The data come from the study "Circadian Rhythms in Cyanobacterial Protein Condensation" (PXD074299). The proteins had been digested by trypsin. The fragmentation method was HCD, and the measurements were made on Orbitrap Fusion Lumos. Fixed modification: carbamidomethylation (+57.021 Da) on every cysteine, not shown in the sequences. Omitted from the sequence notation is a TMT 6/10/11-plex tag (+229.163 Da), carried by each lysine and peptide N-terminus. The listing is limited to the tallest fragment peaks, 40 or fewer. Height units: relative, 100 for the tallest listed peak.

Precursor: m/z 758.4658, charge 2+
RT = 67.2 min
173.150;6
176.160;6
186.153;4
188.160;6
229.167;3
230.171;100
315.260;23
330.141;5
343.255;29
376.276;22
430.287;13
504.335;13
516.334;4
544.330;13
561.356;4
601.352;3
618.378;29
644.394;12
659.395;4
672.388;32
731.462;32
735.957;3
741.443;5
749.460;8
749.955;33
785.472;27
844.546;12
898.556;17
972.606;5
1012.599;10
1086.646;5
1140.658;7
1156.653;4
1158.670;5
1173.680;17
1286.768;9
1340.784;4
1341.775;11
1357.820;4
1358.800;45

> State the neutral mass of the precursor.
1514.917 Da, from (m/z − 1.00728) × 2.

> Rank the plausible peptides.
LSNQILNQK
Confidence: 99%

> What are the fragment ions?
230.171 tag ion, 749.955 parent-NH3++, 731.462 y4+, 672.388 b4+, 618.378 y3+, 343.255 b1+, 785.472 b5+, 315.260 a1+, 376.276 y1+, 1173.680 y8+, 898.556 b6+, 430.287 b2+, 504.335 y2+, 544.330 b3+, 644.394 a4+, 844.546 y5+, 1012.599 b7+, 749.460 parent-H2O++, 1140.658 b8+, 972.606 y6+, 330.141 int SNQ, 1086.646 y7+, 516.334 a3+, 1156.653 y8-NH3+, 601.352 y3-NH3+

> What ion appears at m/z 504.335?
The ion y2+ gives the peak at m/z 504.335; it corresponds to the last 2 residues (QK), charge 1+.